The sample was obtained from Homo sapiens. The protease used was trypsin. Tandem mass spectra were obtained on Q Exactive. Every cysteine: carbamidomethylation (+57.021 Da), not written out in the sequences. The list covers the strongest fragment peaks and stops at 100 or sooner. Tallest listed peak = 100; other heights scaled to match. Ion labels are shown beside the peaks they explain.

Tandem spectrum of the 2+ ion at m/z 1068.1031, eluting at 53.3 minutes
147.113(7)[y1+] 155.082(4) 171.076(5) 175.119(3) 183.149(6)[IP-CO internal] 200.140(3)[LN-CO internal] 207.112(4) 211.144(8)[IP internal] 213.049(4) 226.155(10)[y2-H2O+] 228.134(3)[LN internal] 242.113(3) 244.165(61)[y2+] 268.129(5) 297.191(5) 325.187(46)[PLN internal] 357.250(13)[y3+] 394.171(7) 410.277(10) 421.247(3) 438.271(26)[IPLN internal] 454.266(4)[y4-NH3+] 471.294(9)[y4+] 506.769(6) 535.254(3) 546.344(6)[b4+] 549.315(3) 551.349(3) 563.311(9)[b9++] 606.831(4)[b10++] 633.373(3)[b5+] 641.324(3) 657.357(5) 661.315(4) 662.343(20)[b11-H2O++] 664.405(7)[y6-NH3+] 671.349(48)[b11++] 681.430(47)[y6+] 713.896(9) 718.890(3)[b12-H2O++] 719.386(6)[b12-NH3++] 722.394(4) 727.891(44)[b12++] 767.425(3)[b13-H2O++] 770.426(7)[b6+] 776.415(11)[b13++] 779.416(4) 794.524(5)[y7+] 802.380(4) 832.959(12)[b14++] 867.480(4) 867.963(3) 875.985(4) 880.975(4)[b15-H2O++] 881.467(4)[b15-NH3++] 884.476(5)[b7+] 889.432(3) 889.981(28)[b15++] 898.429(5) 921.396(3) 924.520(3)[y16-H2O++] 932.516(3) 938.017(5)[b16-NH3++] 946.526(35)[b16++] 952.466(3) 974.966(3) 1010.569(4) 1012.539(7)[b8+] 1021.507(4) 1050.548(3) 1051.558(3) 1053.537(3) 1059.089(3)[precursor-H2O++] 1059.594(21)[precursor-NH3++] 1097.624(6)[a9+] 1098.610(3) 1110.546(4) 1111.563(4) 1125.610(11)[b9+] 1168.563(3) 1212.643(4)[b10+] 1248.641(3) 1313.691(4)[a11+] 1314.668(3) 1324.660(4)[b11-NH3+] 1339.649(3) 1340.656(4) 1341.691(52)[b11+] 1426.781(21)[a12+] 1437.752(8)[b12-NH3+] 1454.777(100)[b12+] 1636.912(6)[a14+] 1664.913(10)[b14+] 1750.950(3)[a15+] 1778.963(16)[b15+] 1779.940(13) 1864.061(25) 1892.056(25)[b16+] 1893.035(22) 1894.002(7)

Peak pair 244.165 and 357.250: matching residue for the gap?
Delta = 113.085; match: leucine or isoleucine (L/I) (residue mass 113.084).

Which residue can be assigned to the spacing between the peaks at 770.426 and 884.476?
The interval measures 114.050 and matches asparagine (N), residue mass 114.043.

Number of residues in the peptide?
Length: 18 residues.

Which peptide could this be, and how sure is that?
RLYLSHNQLSEIPLNLPK 99%